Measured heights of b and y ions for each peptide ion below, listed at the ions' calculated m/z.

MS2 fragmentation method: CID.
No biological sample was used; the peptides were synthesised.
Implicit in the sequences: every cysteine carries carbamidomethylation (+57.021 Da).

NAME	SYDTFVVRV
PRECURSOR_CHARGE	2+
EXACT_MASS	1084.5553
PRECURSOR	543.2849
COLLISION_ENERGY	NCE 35
peak	m/z (Th)	height	Ion
1	251.103	17	b_2
2	274.187	26	y_2
3	366.130	14	b_3
4	373.256	27	y_3
5	467.177	18	b_4
6	472.324	44	y_4
7	484.745	100	b_8²⁺
8	614.246	18	b_5
9	619.393	27	y_5
10	713.314	12	b_6
11	720.440	21	y_6
12	812.383	12	b_7
13	835.467	50	y_7
14	968.484	9	b_8

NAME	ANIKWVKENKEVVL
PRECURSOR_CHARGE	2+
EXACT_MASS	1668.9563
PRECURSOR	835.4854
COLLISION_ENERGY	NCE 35
peak	m/z (Th)	height	Ion
1	299.171	2	b_3
2	427.266	1	b_4
3	606.348	3	b_10²⁺
4	613.346	5	b_5
5	670.870	7	b_11²⁺
6	686.403	3	y_11²⁺
7	701.419	2	y_6
8	712.414	10	b_6
9	720.404	53	b_12²⁺
10	742.945	2	y_12²⁺
11	769.938	100	b_13²⁺
12	958.557	5	y_8
13	969.552	3	b_8
14	1057.625	4	y_9
15	1083.595	2	b_9
16	1211.690	2	b_10
17	1243.704	7	y_10

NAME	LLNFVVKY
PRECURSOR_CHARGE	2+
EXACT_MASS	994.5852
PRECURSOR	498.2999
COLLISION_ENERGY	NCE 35
peak	m/z (Th)	height	Ion
1	182.081	39	y_1
2	227.175	19	b_2
3	310.176	27	y_2
4	328.194	1	y_5²⁺
5	341.218	9	b_3
6	385.216	5	y_6²⁺
7	407.763	26	b_7²⁺
8	409.245	13	y_3
9	441.758	11	y_7²⁺
10	488.287	14	b_4
11	508.313	13	y_4
12	587.355	16	b_5
13	655.381	12	y_5
14	686.424	34	b_6
15	769.424	100	y_6
16	814.519	66	b_7
17	882.508	4	y_7

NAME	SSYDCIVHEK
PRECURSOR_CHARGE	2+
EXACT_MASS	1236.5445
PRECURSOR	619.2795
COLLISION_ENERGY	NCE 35
peak	m/z (Th)	height	Ion
1	175.071	2	b_2
2	276.155	11	y_2
3	393.202	32	y_6²⁺
4	413.214	42	y_3
5	450.716	7	y_7²⁺
6	453.162	11	b_4
7	512.283	31	y_4
8	532.247	100	y_8²⁺
9	575.763	24	y_9²⁺
10	625.367	11	y_5
11	726.276	7	b_6
12	785.397	42	y_6
13	825.345	9	b_7
14	900.424	43	y_7
15	962.404	25	b_8
16	1063.488	24	y_8
17	1091.446	12	b_9

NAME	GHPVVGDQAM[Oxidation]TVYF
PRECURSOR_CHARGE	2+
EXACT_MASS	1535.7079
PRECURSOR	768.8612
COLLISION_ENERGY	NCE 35
peak	m/z (Th)	height	Ion
1	329.150	33	y_2
2	391.209	3	b_4
3	428.218	2	y_3
4	490.277	6	b_5
5	504.732	2	b_10²⁺
6	529.266	3	y_4
7	547.299	2	b_6
8	555.256	10	b_11²⁺
9	604.790	51	b_12²⁺
10	662.326	6	b_7
11	676.301	5	y_5
12	686.322	100	b_13²⁺
13	740.350	23	y_13²⁺
14	747.338	4	y_6
15	790.384	3	b_8
16	861.421	3	b_9
17	875.397	2	y_7
18	1008.457	8	b_10
19	1047.445	3	y_9
20	1109.504	4	b_11
21	1146.514	3	y_10
22	1208.573	72	b_12